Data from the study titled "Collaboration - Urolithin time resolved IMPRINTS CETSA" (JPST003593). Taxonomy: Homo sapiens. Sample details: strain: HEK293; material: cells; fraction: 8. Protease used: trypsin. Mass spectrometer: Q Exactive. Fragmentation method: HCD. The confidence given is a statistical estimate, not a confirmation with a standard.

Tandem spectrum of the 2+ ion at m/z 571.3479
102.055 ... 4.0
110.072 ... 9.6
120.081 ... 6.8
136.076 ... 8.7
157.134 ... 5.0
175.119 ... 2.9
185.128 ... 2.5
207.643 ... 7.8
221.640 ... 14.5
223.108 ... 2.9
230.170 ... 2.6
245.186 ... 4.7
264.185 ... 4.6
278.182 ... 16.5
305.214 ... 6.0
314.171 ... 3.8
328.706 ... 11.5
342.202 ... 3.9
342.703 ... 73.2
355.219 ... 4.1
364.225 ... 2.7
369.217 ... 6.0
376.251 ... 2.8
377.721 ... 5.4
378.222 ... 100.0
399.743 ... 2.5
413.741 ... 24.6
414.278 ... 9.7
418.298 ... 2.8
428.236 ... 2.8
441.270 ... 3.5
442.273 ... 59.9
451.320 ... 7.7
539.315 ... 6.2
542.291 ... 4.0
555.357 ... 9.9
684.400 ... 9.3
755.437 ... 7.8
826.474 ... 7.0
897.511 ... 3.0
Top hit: [+304.2071]-HLEAAALL
Confidence in the match: high
Modifications: a TMTpro tag on the N-terminus; Mass error: -1.3 ppm; Share of listed intensity explained: 58%; Cleavages seen: 6 of 7; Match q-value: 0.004; Protein: tRNA (adenine(58)-N(1))-methyltransferase non-catalytic subunit TRM6 (TRMT6, Q9UJA5); Position in protein: 357-364; Species: Homo sapiens; Specificity: one end was not made by the enzyme
Identified fragments: 102.055 = imm E, 110.072 = imm H, 157.134 = AL-CO internal, 185.128 = AL internal, 245.186 = y_2, 305.214 = intact tag, 314.171 = LEA internal, 369.217 = b_4-H2O++, 378.222 = b_4++, 413.741 = b_5++, 414.278 = a_1, 442.273 = b_1, 555.357 = b_2, 684.400 = b_3, 755.437 = b_4, 826.474 = b_5, 897.511 = b_6